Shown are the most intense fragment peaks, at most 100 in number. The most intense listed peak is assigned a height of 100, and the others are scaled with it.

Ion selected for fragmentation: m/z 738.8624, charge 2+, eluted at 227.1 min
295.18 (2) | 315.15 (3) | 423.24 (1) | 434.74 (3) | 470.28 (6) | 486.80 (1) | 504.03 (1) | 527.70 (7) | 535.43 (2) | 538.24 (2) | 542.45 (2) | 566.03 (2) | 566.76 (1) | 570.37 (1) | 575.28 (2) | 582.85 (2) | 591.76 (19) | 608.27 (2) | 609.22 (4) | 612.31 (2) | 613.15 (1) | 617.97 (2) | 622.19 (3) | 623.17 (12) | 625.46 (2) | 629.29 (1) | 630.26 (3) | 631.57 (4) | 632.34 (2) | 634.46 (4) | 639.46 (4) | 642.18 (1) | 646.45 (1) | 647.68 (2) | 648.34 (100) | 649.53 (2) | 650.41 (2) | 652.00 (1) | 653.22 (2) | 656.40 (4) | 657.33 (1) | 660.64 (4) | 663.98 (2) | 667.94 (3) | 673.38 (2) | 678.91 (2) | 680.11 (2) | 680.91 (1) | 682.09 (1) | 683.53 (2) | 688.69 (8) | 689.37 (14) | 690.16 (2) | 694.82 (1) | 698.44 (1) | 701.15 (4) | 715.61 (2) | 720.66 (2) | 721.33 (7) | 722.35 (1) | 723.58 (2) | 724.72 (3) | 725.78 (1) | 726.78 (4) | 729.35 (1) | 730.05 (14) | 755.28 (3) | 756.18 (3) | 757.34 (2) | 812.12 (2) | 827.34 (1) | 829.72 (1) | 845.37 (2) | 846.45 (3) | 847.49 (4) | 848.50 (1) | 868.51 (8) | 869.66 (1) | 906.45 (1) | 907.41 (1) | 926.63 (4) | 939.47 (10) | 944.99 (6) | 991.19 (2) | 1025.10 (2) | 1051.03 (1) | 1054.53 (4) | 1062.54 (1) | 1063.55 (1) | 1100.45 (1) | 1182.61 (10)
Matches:
#1 [+229.1629]-FSADAFADQLY, 99%
Chemical formula: C66[13C]4H98N13[15N]O21
Precursor error: -2.2 ppm
Share of listed intensity explained: 16%
Protein: Alpha-1,3/1,6-mannosyltransferase ALG2 (Alg2, A6KJG8)
Cleavage: one end was not made by the enzyme
Order not fixed by the main ion series: F1-A5, L10-Y11
What each peak is:
538.24	y4
609.22	y5
721.33	b5
868.51	b6
939.47	b7
1054.53	b8
1182.61	b9
730.05	parent-H2O²⁺
722.35	b5 M+1
869.66	b6 M+1

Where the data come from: The sample was prepared from Rattus norvegicus. Sample conditions: strain: Han Wistar (RjHan:WI); time: 12 weeks on diet; diet: CDAA and CSAA animals mixed in one TMT plex. The digest was prepared with trypsin. How were the spectra acquired? On Orbitrap Fusion Lumos, using CID. Expect fragment mass errors of up to 0.5 m/z.